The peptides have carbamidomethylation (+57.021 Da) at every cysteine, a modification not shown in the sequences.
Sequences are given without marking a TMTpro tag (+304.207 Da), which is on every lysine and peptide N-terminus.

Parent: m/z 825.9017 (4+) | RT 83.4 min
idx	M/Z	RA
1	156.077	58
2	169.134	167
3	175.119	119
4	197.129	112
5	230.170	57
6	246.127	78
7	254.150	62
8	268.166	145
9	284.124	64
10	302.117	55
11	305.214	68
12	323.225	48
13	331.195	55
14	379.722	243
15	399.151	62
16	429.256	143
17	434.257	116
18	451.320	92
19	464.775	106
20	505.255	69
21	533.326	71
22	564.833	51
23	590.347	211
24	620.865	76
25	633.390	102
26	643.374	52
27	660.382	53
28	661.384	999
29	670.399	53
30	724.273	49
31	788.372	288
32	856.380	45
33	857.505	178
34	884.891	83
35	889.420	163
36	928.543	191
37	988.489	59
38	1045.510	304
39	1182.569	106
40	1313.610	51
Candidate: EVGAPVAVTMCIGPEGDMHGVTPGECAVR - 99%
Calculated mass: 3299.5732 Da
Backbone bonds with an ion: 16 of 28
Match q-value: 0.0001
From protein: S-methylmethionine--homocysteine S-methyltransferase BHMT2 (Bhmt2, Q68FT5)
Species: Rattus norvegicus
Measured neutral mass: 3299.578 Da
Annotation:
PV-CO internal	169.134
y1	175.119
PV internal	197.129
APV internal	268.166
GPE internal	284.124
whole tag	305.214
PEGD internal	399.151
b1	434.257
y4	505.255
b2	533.326
b3	590.347
a4	633.390
b4-H2O	643.374
b4	661.384
y7	788.372
y16(2+)	856.380
b6	857.505
y17(2+)	884.891
y8	889.420
b7	928.543
y9	988.489
y10	1045.510
y11	1182.569
y12	1313.610

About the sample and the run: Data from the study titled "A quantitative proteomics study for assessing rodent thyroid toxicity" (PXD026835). Source species: Rattus norvegicus. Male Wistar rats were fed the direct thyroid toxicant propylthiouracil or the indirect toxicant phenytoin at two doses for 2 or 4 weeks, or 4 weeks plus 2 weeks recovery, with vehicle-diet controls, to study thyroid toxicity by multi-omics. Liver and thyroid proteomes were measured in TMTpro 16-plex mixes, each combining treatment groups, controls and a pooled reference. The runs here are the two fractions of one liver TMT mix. Conditions of this sample: strain: Wistar (RjHan:WI), male; material: liver; fraction: 2. Proteolysis: trypsin. Setup: Q Exactive HF, HCD.